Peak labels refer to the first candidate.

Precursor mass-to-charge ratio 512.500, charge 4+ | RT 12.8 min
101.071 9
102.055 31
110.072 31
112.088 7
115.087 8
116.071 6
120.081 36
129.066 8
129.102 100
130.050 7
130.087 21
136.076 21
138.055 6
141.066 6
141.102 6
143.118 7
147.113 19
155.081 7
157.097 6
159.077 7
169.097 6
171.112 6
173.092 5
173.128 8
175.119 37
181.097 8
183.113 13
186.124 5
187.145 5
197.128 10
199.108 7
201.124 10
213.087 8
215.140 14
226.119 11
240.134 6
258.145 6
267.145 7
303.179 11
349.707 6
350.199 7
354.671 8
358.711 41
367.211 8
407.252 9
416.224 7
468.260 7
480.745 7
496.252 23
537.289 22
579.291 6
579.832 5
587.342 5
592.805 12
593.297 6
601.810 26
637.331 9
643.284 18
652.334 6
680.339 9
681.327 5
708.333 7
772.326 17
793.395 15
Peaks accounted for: 175.12 is y1+ +R; 303.18 is y2+ +Q; 358.71 is y5++ +ERK; 416.22 is y6++ +D; 480.75 is y7++ +E; 537.29 is y8++ +L; 601.81 is y9++ +E; 637.33 is y10++ +A; 349.71 is y5-H2O++; 350.20 is y5-NH3++; 592.81 is y9-H2O++; 593.30 is y9-NH3++; 367.21 is b3-H2O+; 496.25 is b4-H2O+; 102.06 is a1+; 201.12 is a2+; 101.07 is immonium Q; 112.09 is immonium R-NH3
ID: Q(+0.98)VREMEAELEDERKQR
How sure: leaning
Other possibilities: QVREMEAELEDERKQR picked at isotope +1 [doubtful]
From protein: Myosin-9 (MYH9, P35579) | Location: 1590-1605 | Protein's organism: Homo sapiens

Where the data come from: The sample was obtained from Homo sapiens. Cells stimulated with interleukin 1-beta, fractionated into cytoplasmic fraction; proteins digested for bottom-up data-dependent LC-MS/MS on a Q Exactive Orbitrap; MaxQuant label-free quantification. Conditions of this sample: strain: HUVEC (primary human umbilical vein endothelial cells); material: endothelial cells; treatment: interleukin 1-beta; extract: cytoplasmic fraction; method: Q Exactive, data-dependent acquisition, label-free. Proteins were cut into peptides with trypsin. Fragmentation by HCD.